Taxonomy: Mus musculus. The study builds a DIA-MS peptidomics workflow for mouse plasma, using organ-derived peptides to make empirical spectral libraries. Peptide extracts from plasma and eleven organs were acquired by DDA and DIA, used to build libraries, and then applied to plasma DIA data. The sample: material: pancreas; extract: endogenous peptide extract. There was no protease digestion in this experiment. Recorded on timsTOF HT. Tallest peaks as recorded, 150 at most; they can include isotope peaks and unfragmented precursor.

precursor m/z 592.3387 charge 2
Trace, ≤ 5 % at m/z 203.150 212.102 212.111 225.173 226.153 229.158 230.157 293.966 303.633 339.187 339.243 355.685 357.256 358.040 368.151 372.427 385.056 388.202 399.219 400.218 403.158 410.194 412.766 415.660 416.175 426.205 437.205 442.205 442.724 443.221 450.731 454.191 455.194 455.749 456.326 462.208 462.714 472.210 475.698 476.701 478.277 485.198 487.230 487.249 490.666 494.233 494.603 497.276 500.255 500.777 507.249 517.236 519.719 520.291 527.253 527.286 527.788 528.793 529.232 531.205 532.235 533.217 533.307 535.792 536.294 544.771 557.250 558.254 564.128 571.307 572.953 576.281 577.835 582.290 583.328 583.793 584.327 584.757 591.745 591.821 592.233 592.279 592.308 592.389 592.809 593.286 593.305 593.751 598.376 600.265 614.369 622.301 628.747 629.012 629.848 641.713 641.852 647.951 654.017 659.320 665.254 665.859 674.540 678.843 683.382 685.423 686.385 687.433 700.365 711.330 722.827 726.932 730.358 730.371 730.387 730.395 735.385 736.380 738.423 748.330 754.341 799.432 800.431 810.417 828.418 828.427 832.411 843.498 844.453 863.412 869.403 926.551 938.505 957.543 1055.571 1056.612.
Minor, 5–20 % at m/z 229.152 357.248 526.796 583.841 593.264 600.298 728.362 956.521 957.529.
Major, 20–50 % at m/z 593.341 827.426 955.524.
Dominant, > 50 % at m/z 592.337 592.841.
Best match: KPDSATQVKPL, very strong
Mods: none; Calculated mass: 1182.6608 Da; Share of listed intensity explained: 53%; Cleavages seen: 9 of 10; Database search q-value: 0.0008; Organism: Mus musculus
Ion assignments: 226.153 = b2, 229.152 = y2, 357.248 = y3, 400.218 = internal-ATQV, 456.326 = y4, 526.796 = b10²⁺, 582.290 = b6-H2O, 583.328 = parent-H2O²⁺, 592.337 = parent²⁺, 592.841 = parent²⁺ isotope, 600.265 = internal-PDSATQ, 600.298 = b6, 685.423 = y6, 700.365 = a7, 711.330 = b7-NH3, 728.362 = b7, 799.432 = a8, 827.426 = b8, 828.427 = b8 isotope, 843.498 = y8, 938.505 = b9-NH3, 955.524 = b9, 956.521 = b9 isotope, 957.529 = b9 2nd isotope, 1055.571 = y10